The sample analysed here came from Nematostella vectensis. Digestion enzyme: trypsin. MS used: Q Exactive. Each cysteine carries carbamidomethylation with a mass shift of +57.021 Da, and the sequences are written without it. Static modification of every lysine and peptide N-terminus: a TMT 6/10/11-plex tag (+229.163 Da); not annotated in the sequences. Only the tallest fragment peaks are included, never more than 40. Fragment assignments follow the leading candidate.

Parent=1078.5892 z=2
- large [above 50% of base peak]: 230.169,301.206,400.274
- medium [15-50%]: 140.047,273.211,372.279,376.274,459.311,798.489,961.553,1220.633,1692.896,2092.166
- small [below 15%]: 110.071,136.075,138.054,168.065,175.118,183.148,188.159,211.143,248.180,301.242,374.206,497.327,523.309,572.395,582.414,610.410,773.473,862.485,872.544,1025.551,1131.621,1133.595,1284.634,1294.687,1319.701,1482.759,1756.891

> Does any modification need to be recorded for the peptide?
Yes, the peptide bears oxidation on M14.

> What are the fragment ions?
  400.27 b2
  301.21 b1
  230.17 cleaved tag
  372.28 a2
  798.49 y5-CH4SO
  1692.90 y13-CH4SO
  376.27 y1
  961.55 y6-CH4SO
  1220.63 y9-CH4SO
  273.21 a1
  459.31 y2-CH4SO
  773.47 b5
  610.41 b4
  1131.62 b9
  374.21 internal PIY
  572.40 y3-CH4SO
  862.49 y5
  1319.70 y10-CH4SO
  1025.55 y6
  872.54 b6
  136.08 Y immonium
  211.14 internal PI
  1482.76 y11-CH4SO
  1756.89 y13
  1133.60 y8-CH4SO
  1294.69 b10
  1284.63 y9
  523.31 y2
  183.15 internal PI-CO
  497.33 b3
  582.41 a4

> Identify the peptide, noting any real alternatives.
- AVPIYVSGDYPEIM[Oxidation]K, 98%

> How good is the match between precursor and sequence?
From the calculated m/z, 1078.5893, an error of -0.1 ppm follows.

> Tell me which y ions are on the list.
y1, y2, y5, y6, y9 and y13.

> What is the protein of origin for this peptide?
Beta-glucosidase (NEMVEDRAFT_v1g86012, A7RLI8), residues 260 to 274.